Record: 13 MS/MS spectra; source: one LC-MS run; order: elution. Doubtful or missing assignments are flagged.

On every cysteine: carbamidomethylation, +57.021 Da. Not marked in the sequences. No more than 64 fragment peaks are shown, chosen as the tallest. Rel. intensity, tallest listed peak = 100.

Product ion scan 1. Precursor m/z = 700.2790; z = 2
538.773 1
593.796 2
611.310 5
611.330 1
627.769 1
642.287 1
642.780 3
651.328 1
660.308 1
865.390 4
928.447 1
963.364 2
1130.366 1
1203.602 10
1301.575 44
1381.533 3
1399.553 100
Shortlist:
  LRS(ph)PSNDS(ph)AHR: 50%
  LRS(ph)PS(ph)NDSAHR: 10%
  something else: 40%
Too few site-determining ions to place the modification firmly.
Annotated peaks (first sequence): 865.390 (y8-98), 963.364 (y8), 1130.366 (y9), 1399.553 (precursor)

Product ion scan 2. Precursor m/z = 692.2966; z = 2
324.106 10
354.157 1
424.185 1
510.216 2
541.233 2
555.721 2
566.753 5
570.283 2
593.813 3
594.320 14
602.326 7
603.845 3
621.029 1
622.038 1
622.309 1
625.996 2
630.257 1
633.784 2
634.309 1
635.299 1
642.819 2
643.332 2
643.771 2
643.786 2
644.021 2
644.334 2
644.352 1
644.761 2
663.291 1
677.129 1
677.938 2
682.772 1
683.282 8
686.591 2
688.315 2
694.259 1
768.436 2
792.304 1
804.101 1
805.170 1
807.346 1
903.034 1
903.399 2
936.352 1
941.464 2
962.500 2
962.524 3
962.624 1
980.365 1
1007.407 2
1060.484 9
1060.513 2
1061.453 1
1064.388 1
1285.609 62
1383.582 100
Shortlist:
  RS(ph)PPPS(ph)PTTQR: 90%
Error: +3.0 ppm
Cleavages seen: 3 of 10
Protein: Dynamin-3 (DNM3, Q9UQ16)
Residues whose order the peaks leave open: R1-S2, P3-S6, P7-T8, T9-R11
Annotated peaks: 324.106 (b2), 602.326 (y5), 683.282 (precursor-18^2), 962.500 (y9-98), 980.365 (b8), 1060.484 (y9), 1064.388 (b9-17), 1383.582 (precursor)

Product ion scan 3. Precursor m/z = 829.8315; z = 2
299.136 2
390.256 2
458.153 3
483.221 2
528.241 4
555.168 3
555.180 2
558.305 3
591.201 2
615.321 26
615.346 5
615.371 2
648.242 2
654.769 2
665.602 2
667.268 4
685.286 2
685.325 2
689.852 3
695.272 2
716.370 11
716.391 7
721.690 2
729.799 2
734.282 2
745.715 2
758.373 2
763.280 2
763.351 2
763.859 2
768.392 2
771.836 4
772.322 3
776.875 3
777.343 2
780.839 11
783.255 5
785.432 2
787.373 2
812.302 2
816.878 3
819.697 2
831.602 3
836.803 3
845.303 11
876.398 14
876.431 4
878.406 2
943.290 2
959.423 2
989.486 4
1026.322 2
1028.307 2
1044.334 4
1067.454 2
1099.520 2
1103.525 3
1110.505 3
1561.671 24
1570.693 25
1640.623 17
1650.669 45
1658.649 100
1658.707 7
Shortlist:
  SDGS(ph)ENLCTPQQSR: 50%
  S(ph)DGSENLCTPQQSR: 40%
Too few site-determining ions to place the modification firmly.
Protein: Pericentriolar material 1 protein (PCM1, Q15154)
Annotated peaks (first sequence): 458.153 (b5-98), 615.321 (y5), 685.286 (b7-98), 716.370 (y6), 780.839 (precursor-98^2), 783.255 (b7), 845.303 (b8-98), 876.398 (y7), 943.290 (b8), 989.486 (y8), 1026.322 (b9-18), 1044.334 (b9), 1103.525 (y9), 1658.649 (precursor)

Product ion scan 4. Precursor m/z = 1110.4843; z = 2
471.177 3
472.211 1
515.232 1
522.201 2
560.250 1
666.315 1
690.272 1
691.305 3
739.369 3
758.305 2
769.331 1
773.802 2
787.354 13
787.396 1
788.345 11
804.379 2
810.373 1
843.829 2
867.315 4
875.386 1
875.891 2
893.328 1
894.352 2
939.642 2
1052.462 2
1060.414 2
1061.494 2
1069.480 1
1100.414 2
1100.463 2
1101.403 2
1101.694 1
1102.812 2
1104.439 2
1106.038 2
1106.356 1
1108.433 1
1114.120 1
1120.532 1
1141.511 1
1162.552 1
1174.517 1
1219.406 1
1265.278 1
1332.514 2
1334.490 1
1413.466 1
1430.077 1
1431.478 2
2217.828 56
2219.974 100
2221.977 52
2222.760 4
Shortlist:
  AGASGQPPSGPPGTGNEYGVS(ph)PR: 55%
  something else: 45%
Annotated peaks: 472.211 (b6), 666.315 (b8), 810.373 (b10), 1061.494 (b13), 1162.552 (b14)

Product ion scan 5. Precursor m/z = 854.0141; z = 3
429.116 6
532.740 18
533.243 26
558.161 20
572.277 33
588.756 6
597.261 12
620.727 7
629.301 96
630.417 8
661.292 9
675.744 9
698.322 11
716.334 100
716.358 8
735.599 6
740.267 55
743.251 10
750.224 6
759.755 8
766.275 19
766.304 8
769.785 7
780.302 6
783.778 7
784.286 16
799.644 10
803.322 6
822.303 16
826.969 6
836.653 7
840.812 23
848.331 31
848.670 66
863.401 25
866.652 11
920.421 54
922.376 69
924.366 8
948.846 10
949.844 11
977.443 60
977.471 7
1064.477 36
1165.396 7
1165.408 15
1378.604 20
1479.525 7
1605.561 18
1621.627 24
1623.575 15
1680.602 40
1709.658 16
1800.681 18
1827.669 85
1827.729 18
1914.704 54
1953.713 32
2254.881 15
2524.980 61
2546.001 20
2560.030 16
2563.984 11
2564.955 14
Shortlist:
  QDHPSSMGVY(ph)GQESGGFSGPGENR: 90%
Error: +3.2 ppm
Cleavages seen: 11 of 23
Protein: RNA-binding protein EWS (EWSR1, Q01844)
Residues whose order the peaks leave open: Q1-V9, P20-R24
Annotated peaks: 429.116 (internal Y(ph)GQ), 532.740 (y11^2), 558.161 (internal Y(ph)GQE), 572.277 (y5), 588.756 (y12-17^2), 597.261 (y12^2), 629.301 (y6), 661.292 (y13^2), 675.744 (b12-17^2), 698.322 (y7-18), 716.334 (y7), 740.267 (b13-17^2), 766.275 (b7-17), 783.778 (b14-17^2), 840.812 (b16-17^2), 848.331 (precursor-17^3), 848.670 (precursor-17^3 M+1), 863.401 (y8), 920.421 (y9), 922.376 (b9-17), 977.443 (y10), 1064.477 (y11), 1165.408 (b10-17), 1378.604 (y14), 1479.525 (b13-17), 1621.627 (y15), 1623.575 (b15-17), 1680.602 (b16-17), 1827.669 (b17-17), 1914.704 (b18-17), 2560.030 (precursor)

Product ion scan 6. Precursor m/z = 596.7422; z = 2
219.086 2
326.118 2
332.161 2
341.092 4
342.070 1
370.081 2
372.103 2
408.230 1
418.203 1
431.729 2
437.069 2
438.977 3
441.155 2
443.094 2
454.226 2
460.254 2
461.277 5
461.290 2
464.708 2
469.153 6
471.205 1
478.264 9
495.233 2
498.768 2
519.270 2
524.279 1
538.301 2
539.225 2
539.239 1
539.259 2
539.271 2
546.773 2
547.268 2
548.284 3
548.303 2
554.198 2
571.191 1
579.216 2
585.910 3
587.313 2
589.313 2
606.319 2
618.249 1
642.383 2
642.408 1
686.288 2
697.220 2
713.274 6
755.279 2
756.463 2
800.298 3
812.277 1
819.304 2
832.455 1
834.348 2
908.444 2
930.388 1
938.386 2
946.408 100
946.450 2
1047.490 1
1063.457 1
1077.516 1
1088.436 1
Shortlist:
  DMPY(ph)QPFSK: 98%
Error: +2.2 ppm
Cleavages seen: 5 of 8
Protein: Eukaryotic translation initiation factor 3 subunit D (EIF3D, O15371)
Residues whose order the peaks leave open: P3-Y4, F7-K9
Annotated peaks: 326.118 (b3-18), 332.161 (internal PFS), 460.254 (y4-18), 464.708 (y7-18^2), 478.264 (y4), 539.225 (y8^2), 606.319 (y5), 800.298 (internal PY(ph)QPFS), 812.277 (b6), 946.408 (y7)

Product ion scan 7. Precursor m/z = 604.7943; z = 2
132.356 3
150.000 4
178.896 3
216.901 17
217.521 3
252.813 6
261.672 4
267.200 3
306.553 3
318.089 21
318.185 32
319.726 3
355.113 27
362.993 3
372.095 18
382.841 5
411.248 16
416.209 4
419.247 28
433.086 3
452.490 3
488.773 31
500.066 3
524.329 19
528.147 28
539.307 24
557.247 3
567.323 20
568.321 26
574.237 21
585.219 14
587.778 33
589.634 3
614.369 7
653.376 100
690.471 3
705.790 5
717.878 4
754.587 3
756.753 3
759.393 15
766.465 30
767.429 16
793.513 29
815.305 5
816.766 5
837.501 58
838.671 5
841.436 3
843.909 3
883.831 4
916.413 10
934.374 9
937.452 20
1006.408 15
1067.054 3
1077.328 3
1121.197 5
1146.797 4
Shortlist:
  Y(ph)QALELHVR: 99%
Error: -0.8 ppm
Cleavages seen: 5 of 8
Protein: Zinc finger protein ZFAT (ZFAT, Q9P243)
Residues whose order the peaks leave open: Y1-Q2, H7-R9
Annotated peaks: 318.185 (y5-18^2), 372.095 (b2), 411.248 (y3), 419.247 (y7^2), 524.329 (y4), 653.376 (y5), 766.465 (y6), 837.501 (y7)

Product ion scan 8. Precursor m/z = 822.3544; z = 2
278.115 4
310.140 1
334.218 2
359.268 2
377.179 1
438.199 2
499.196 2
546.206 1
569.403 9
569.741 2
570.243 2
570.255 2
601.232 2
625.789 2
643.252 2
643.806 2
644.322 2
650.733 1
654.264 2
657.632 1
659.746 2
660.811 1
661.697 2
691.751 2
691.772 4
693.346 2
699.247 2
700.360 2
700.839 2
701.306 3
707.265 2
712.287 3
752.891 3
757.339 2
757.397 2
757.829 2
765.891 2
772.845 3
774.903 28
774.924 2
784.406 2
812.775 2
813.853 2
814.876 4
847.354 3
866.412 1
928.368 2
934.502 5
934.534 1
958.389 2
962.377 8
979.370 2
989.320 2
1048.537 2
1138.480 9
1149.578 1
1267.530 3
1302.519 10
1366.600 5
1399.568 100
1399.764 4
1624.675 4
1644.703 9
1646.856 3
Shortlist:
  YNVEYQEY(ph)LQSK: 70%
  YNVEYQEYLQS(ph)K: 15%
Too few site-determining ions to place the modification firmly.
Protein: AMSH-like protease (STAMBPL1, Q96FJ0)
Annotated peaks (first sequence): 278.115 (b2), 377.179 (b3), 569.741 (y8^2), 570.243 (y8^2 M+1), 813.853 (precursor-17^2), 847.354 (y6), 958.389 (y7-17), 1138.480 (y8), 1267.530 (y9), 1366.600 (y10)

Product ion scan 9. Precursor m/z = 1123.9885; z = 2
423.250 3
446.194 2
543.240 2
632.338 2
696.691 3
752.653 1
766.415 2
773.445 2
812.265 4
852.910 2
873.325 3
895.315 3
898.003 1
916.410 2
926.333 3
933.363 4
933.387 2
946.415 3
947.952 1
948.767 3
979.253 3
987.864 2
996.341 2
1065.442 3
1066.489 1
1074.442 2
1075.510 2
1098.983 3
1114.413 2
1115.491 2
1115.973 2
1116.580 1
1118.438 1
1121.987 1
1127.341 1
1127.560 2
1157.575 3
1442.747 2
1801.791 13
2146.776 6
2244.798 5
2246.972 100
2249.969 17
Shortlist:
  GTEASPPQNNSGSSS(ph)PVFTFR: 35%
  GTEASPPQNNSGS(ph)SSPVFTFR: 10%
  GTEASPPQNNSGSS(ph)SPVFTFR: 10%
  GTEASPPQNNS(ph)GSSSPVFTFR: 5%
  something else: 40%
Too few site-determining ions to place the modification firmly.
Annotated peaks (first sequence): 446.194 (b5), 543.240 (b6), 766.415 (y6), 916.410 (y7-17), 1065.442 (b11-18), 1115.491 (precursor-17^2), 1801.791 (y16), 2246.972 (precursor)

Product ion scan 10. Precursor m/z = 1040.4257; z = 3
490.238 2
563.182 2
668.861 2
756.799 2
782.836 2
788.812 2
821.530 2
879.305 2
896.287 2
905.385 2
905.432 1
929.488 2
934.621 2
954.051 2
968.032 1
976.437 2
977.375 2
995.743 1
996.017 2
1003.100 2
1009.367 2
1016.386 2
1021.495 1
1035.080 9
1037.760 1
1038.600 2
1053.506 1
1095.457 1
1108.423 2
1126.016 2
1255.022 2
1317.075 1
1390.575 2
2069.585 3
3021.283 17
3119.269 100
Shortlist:
  LEDS(ph)EVRSVASNQS(ph)EM(ox)EFSSLQDMPK: 20%
  LEDS(ph)EVRSVAS(ph)NQSEM(ox)EFSSLQDMPK: 15%
  LEDSEVRS(ph)VASNQS(ph)EM(ox)EFSSLQDMPK: 10%
  LEDSEVRS(ph)VAS(ph)NQSEM(ox)EFSSLQDMPK: 5%
  something else: 50%
Too few site-determining ions to place the modification firmly.
Annotated peaks (first sequence): 490.238 (y4), 782.836 (b14-98^2), 905.432 (y8), 977.375 (y16^2), 1095.457 (b9), 3119.269 (precursor)

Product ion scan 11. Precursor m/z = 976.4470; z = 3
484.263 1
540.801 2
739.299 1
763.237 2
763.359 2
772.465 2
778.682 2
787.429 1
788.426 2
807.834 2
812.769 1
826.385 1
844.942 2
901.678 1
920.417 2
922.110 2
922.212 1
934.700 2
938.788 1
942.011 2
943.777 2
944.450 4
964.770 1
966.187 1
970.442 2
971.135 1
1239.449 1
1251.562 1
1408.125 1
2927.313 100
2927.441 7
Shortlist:
  IGEEQS(ph)AEDAEDGPPELLFIHGGHTAK: 60%
  something else: 40%
Annotated peaks: 484.263 (y9^2), 540.801 (y10^2), 787.429 (y15^2), 844.942 (y16^2), 943.777 (precursor-98^3), 970.442 (precursor-18^3), 1239.449 (b11), 2927.313 (precursor)

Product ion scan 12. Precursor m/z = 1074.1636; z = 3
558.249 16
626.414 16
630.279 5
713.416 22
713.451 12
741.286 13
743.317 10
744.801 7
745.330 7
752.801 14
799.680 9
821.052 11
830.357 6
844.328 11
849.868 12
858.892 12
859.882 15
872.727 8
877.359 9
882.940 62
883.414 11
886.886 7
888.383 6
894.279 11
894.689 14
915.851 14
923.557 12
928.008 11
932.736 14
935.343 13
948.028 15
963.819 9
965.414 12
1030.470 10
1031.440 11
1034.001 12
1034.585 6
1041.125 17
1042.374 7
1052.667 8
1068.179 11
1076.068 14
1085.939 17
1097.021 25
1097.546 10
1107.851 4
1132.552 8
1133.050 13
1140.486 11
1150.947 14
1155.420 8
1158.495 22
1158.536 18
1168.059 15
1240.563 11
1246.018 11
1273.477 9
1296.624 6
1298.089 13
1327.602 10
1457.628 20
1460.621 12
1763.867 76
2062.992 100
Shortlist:
  EEEGLANGSAAEPAMPNTY(ph)GVEPLPQEVLK: 60%
  something else: 40%
Annotated peaks: 558.249 (b5), 713.416 (y6), 743.317 (b7), 923.557 (y8), 1034.585 (y9-18), 1068.179 (precursor-18^3), 1140.486 (b12-18), 1158.495 (b12), 1296.624 (y24^2), 1457.628 (b15), 1763.867 (y15), 2062.992 (y18)

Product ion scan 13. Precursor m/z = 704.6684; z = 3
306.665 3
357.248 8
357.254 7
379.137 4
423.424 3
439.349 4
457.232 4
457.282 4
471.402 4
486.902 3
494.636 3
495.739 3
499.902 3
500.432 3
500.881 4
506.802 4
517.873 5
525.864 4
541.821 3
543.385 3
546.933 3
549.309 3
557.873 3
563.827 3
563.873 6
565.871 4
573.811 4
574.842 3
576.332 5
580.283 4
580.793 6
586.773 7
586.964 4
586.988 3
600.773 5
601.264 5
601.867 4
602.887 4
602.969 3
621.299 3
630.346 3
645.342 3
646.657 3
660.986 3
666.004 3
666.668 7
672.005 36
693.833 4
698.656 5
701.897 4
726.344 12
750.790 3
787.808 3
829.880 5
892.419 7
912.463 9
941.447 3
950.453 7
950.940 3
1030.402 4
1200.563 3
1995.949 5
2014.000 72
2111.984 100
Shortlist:
  DPEDRIPS(ph)PLGY(ph)AAIPIK: 90%
Error: +4.4 ppm
Cleavages seen: 5 of 17
Protein: Ribosomal RNA-processing protein 7 homolog A (RRP7A, Q9Y3A4)
Residues whose order the peaks leave open: D1-P2, E3-I6, P7-L10, G11-Y12, A13-I15, P16-K18
Annotated peaks: 357.248 (y3), 580.283 (b11-98^2), 600.773 (b10^2), 672.005 (precursor-98^3), 693.833 (y12^2), 698.656 (precursor-18^3), 726.344 (b6), 750.790 (b12^2), 892.419 (b8-98), 912.463 (y8), 941.447 (y16-18^2), 950.453 (y16^2), 2111.984 (precursor)

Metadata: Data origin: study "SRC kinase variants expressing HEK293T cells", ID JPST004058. Sample: Homo sapiens. Conditions of this sample: strain: HEK293T; material: cell lysate; extract: TiO2 phosphopeptide enrichment. Proteins were proteolysed with trypsin.